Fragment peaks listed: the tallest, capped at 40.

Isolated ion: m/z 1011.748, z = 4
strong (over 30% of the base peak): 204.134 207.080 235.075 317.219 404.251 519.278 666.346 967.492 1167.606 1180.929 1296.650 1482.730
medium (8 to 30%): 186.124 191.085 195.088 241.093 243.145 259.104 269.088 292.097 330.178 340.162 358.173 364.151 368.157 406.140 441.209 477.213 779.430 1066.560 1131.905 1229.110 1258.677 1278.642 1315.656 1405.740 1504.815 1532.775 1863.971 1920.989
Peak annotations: y2 +GK at 204.134, y3 +L at 317.219, y4 +S at 404.251, y5 +D at 519.278, y6 +F at 666.346, y7 +L at 779.430, y9 +GM at 967.492, y10 +V at 1066.560, y11 +T at 1167.606, y12 +E at 1296.650, y13 +W at 1482.730, b2 +M[Oxidation]S at 235.075, b3 +G at 292.097, b5 +GG at 406.140, y2-H2O at 186.124, y12-H2O at 1278.642, b6-CH4SO at 441.209, a2 at 207.080, internal GH at 195.088, internal SGGG at 259.104, internal FTD at 364.151
Peptide matches:
1. M[Oxidation]SGGGVFTDILAAAGRIFEVMVEGHWETVGMLFDSLGK 90%
Modifications: oxidation on M1
Molecular formula: C181H279N45O54S3
Bond coverage: 14 of 37
Protein match: Bacteriochlorophyll c-binding protein (csmA, P0A314)
Organism: Chlorobaculum tepidum
Observed mass: 4042.963 Da
Stretches of unproven order: M1-S2, V6-H25, G30-M31, G37-K38

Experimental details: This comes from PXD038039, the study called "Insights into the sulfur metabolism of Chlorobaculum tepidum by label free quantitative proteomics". Sample origin: Chlorobaculum tepidum TLS. Sample conditions: material: whole cell lysate; time: 40 hours post incubation. Digested with trypsin. Acquired with HCD fragmentation.